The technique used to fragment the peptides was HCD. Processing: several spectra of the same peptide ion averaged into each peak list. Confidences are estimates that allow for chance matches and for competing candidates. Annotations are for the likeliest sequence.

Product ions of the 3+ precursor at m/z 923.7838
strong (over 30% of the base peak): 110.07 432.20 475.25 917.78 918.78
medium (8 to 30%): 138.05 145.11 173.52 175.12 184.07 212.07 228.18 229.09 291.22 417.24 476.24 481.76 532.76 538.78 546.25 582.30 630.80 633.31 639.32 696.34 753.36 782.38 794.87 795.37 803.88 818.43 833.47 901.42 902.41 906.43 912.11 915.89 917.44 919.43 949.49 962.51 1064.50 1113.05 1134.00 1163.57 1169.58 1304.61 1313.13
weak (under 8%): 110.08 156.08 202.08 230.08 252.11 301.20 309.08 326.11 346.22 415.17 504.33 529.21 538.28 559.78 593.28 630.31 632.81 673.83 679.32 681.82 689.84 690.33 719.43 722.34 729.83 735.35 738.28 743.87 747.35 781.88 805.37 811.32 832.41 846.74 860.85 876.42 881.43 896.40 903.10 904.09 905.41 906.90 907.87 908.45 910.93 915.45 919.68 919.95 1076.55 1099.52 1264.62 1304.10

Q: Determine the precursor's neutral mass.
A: (m/z − 1.00728) × 3 = 2768.330 Da.

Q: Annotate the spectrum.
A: 145.11 = intact tag, 175.12 = y1+, 184.07 = int. NS-H2O, 202.08 = int. NS, 229.09 = int. NN, 415.17 = y3-NH3+, 417.24 = b6++, 432.20 = y3+, 475.25 = y6++, 481.76 = b7++, 504.33 = b2+, 529.21 = y4-NH3+, 532.76 = y7++, 538.78 = b8++, 546.25 = y4+, 582.30 = b9++, 630.31 = b10-H2O++, 630.80 = b10-NH3++, 632.81 = y9++, 633.31 = int. DMK(itraq4)N, 639.32 = b10++, 689.84 = y10++, 690.33 = y10++ 13C, 696.34 = b11++, 719.43 = b5+, 753.36 = b12++, 794.87 = b13-H2O++, 795.37 = b13-NH3++, 803.88 = b13++, 818.43 = y5+, 833.47 = b6+, 846.74 = y20+++, 902.41 = b15-NH3++, 910.93 = b15++, 917.78 = p-H2O+++, 949.49 = y6+, 962.51 = b7+, 1064.50 = y7+, 1076.55 = b8+, 1163.57 = b9+, 1169.58 = b18++, 1264.62 = y9+

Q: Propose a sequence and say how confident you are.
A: (itraq4)-SK(itraq4)SGANENSNNNTVDMK(itraq4)NPC(cam)R [high, 99%]